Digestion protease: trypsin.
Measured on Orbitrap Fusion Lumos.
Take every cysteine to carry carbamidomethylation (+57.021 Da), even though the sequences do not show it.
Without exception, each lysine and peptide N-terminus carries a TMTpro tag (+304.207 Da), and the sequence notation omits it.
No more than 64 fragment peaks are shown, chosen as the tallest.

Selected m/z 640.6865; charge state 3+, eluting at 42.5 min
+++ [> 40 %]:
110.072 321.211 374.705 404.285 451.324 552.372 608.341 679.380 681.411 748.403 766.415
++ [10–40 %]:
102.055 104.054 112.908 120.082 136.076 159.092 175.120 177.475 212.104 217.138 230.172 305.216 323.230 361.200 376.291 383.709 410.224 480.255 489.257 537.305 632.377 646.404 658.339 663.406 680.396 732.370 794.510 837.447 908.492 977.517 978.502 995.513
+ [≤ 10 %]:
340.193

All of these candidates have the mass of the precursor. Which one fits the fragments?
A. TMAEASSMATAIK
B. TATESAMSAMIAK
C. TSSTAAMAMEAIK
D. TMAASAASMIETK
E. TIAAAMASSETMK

D, peptide TMAASAASMIETK. For the b and y ions, the match counts are 3 for A, 1 for B, 1 for C, 11 for D and 1 for E.

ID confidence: 99%
Peak labels: 451.32 -> y1+ +K, 552.37 -> y2+ +T, 681.41 -> y3+ +E, 794.51 -> y4+ +I, 537.31 -> b2+ +TM, 608.34 -> b3+ +A, 679.38 -> b4+ +A, 766.42 -> b5+ +S, 837.45 -> b6+ +A, 908.49 -> b7+ +A, 995.51 -> b8+ +S, 663.41 -> y3-H2O+, 748.40 -> b5-H2O+, 977.52 -> b8-H2O+, 102.06 -> immonium E, 104.05 -> immonium M, 305.22 -> whole tag